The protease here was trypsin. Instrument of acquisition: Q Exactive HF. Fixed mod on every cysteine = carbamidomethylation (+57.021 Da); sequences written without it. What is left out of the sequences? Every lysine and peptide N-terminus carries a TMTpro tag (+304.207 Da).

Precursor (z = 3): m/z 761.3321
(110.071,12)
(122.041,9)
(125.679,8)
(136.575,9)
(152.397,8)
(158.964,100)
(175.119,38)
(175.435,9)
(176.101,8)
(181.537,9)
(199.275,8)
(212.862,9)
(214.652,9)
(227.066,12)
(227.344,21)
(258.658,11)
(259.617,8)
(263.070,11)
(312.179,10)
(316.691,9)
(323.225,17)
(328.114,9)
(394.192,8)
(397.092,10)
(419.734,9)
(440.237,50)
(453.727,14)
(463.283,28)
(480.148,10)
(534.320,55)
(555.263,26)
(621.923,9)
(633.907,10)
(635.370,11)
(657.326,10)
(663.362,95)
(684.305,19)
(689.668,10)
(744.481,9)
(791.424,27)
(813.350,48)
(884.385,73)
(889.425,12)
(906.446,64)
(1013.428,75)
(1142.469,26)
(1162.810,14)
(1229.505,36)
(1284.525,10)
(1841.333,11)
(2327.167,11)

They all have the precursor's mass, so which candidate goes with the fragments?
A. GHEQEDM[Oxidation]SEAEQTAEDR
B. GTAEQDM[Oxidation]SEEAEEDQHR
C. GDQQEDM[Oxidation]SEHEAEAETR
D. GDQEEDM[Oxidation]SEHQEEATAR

Option B, GTAEQDM[Oxidation]SEEAEEDQHR. Matches among the b and y ions: 1 for A, 15 for B, 1 for C and 1 for D.

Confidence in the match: 0.99
Labelled peaks: y1+ (175.119), y2+ (312.179), y3+ (440.237), y4+ (555.263), y5+ (684.305), y6+ (813.350), y7+ (884.385), y8+ (1013.428), y9+ (1142.469), y10+ (1229.505), b2+ (463.283), b3+ (534.320), b4+ (663.362), b5+ (791.424), b6+ (906.446), b6-NH3+ (889.425), a4+ (635.370), int DM[Oxidation] (263.070), immonium H (110.071)